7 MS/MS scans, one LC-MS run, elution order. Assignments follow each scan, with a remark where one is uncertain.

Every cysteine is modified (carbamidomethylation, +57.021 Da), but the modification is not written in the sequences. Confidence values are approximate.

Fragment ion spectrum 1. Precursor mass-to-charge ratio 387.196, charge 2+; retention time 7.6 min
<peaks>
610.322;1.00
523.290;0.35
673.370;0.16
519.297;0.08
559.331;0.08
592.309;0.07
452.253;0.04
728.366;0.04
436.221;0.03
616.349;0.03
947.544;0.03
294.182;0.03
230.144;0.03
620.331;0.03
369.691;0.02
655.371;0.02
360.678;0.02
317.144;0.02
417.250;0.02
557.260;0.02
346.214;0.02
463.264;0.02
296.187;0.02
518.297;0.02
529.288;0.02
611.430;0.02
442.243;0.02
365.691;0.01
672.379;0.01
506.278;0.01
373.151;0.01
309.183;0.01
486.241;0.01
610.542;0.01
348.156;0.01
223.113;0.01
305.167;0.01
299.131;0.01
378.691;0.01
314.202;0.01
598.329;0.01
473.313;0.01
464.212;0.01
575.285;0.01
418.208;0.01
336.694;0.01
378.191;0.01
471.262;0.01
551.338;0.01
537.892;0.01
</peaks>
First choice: YSASAFK
Match confidence: very high, 98%
Other candidates: none in contention
Formula: C36H52N8O11
Theoretical neutral mass: 772.3756 Da
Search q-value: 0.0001
Stretches of unproven order: S4-A5, F6-K7
Annotated peaks:
294.182  y2
452.253  y4
523.290  y5
610.322  y6
592.309  y6-H2O
378.191  prec-H2O++
317.144  SASA internal

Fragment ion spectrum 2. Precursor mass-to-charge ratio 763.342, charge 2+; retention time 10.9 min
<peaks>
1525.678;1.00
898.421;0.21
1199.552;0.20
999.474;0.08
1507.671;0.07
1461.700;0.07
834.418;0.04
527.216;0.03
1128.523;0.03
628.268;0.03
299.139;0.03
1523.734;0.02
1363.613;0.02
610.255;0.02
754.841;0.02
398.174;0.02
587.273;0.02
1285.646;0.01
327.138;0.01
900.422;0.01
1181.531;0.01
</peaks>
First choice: YYAETPDVM(ox)QHR
Match confidence: high, 90%
Other candidates: none in contention
Formula: C66H96N18O22S
Theoretical neutral mass: 1524.6667 Da
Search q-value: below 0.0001
Stretches of unproven order: P6-V8, M9-R12
Annotated peaks:
587.273  y4
898.421  y7
999.474  y8
1128.523  y9
1199.552  y10
327.138  b2
398.174  b3
527.216  b4
628.268  b5
1181.531  y10-H2O
610.255  b5-H2O
299.139  a2
754.841  prec-NH3++
1525.678  prec

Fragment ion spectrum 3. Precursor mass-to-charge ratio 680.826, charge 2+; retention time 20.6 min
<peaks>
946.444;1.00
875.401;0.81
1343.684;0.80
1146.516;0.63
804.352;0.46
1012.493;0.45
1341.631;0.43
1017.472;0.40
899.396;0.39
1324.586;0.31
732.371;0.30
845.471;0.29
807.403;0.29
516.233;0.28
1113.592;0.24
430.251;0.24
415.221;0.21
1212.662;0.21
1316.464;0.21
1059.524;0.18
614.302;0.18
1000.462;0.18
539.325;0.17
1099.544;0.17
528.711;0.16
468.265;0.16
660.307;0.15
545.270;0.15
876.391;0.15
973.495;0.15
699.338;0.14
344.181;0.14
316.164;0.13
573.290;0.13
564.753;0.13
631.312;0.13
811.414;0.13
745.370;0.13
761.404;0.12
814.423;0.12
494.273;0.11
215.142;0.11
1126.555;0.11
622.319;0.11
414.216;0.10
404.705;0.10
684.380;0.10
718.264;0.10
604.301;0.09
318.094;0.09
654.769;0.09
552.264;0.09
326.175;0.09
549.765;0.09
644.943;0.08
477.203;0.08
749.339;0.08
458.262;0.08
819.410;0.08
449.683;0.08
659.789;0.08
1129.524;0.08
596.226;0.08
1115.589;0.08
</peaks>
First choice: TIEAAAGSDDPWK
Match confidence: very high, 99%
Other candidates: none in contention
Formula: C59H89N15O22
Theoretical neutral mass: 1359.6307 Da
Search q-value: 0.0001
Stretches of unproven order: T1-I2, G7-S8, P11-K13
Annotated peaks:
430.251  y3
545.270  y4
660.307  y5
804.352  y7
875.401  y8
946.444  y9
1017.472  y10
1146.516  y11
215.142  b2
344.181  b3
415.221  b4
316.164  y2-NH3
1000.462  y10-NH3
564.753  y11-H2O++
326.175  b3-H2O
318.094  SDD internal

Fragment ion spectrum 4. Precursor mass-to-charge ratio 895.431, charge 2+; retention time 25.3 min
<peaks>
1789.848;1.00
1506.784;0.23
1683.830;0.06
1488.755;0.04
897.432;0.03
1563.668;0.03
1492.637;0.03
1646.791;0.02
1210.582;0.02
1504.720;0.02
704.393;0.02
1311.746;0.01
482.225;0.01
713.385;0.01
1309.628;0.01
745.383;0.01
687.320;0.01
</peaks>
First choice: ILAHECADANLEFMR
Match confidence: low, 60%
Other candidates: other - low, 40%
Annotated peaks:
1492.637  y12
1563.668  y13
482.225  b9-H2O++

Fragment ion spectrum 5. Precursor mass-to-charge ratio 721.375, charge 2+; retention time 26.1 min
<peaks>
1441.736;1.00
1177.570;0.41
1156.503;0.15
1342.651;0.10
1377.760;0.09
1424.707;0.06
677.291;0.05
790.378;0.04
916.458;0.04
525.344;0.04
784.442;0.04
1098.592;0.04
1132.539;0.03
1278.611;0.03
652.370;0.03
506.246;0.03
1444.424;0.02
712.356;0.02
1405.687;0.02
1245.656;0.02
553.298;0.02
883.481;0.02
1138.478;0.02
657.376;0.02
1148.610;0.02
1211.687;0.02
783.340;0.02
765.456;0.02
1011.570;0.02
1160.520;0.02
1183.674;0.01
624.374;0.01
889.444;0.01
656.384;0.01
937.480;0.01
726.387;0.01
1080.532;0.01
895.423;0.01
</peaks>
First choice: VPIENVLGGGPDM(ox)K
Match confidence: high, 90%
Other candidates: none in contention
Formula: C62H104N16O21S
Theoretical neutral mass: 1440.7283 Da
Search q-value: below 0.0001
Stretches of unproven order: P2-I3, E4-N5, G8-D12, M13-K14
Annotated peaks:
677.291  y7
790.378  y8
889.444  y9
1132.539  y11
1342.651  y13
553.298  b5
652.370  b6
765.456  b7
1148.610  b12
1278.611  b13-NH3
624.374  a6
712.356  prec-H2O++
1441.736  prec
Probably co-isolated: TQISQVQMPPAIK, charge 2, m/z 720.90; its peaks: y5 525.344, y6 656.384, y7 784.442, b8 916.458, y9 1011.570, y11 1211.687

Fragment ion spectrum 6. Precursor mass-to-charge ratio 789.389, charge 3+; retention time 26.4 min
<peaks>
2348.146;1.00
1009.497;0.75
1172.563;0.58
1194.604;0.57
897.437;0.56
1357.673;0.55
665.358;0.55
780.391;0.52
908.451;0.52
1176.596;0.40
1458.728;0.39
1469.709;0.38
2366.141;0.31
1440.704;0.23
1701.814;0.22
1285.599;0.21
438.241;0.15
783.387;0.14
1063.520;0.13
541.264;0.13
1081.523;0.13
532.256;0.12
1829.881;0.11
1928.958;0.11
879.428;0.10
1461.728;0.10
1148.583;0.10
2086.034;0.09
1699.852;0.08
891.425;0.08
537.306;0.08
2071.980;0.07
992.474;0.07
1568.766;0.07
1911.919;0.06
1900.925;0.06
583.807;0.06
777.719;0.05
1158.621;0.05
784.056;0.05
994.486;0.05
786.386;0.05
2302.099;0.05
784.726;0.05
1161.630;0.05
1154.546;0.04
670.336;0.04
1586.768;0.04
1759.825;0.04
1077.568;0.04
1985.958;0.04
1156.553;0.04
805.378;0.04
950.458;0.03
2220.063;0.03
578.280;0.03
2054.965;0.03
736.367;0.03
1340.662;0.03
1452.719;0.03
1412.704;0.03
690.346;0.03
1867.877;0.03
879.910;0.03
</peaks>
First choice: VTEHLSTEPSLYTQDGAVGSFK
Match confidence: very high, 99%
Other candidates: none in contention
Formula: C104H160N26O37
Theoretical neutral mass: 2365.1438 Da
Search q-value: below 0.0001
Stretches of unproven order: V1-H4, L5-E8, S20-F21
Annotated peaks:
438.241  y4
537.306  y5
665.358  y7
780.391  y8
908.451  y9
1009.497  y10
1172.563  y11
1469.709  y14
950.458  y18++
897.437  b8
994.486  b9
1081.523  b10
541.264  b10++
1194.604  b11
1357.673  b12
1458.728  b13
1586.768  b14
1701.814  b15
879.910  b16++
1829.881  b17
1928.958  b18
1985.958  b19
2220.063  b21
891.425  y9-NH3
992.474  y10-NH3
1154.546  y11-H2O
578.280  y11-NH3++
1452.719  y14-NH3
879.428  b8-H2O
1063.520  b10-H2O
532.256  b10-H2O++
1176.596  b11-H2O
670.336  b12-H2O++
1440.704  b13-H2O
1568.766  b14-H2O
1911.919  b18-NH3
2054.965  b20-H2O
1900.925  a18
783.387  prec-H2O+++
690.346  PSLYTQ internal

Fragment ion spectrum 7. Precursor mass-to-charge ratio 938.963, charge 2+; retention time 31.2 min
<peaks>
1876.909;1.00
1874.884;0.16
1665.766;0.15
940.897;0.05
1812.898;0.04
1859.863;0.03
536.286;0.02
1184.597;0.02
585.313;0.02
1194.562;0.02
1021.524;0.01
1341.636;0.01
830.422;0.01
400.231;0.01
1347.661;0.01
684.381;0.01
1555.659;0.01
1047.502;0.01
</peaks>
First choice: PNPQVFFDM(ox)TVGGAPAGR
Match confidence: high, 90%
Other candidates: none in contention
Formula: C83H125N23O25S
Theoretical neutral mass: 1875.8938 Da
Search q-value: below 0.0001
Stretches of unproven order: P1-V5, D8-T10, G12-A14, P15-R18
Annotated peaks:
400.231  y4
585.313  y7
684.381  y8
1047.502  y11
1194.562  y12
1341.636  y13
536.286  b5
830.422  b7
1876.909  prec

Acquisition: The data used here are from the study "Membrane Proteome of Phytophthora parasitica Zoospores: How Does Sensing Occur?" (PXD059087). Taxonomy: Phytophthora nicotianae. Experimental condition: material: zoospore flagella membrane fraction; time: zoospore stage; medium: V8 liquid medium, then 2% water agar for 7 days, zoospores released in water; extract: membrane-enriched (Mem-PER), SDS-PAGE gel band in-gel tryptic digest. The digest was prepared with trypsin. Analysis was carried out on timsTOF Pro.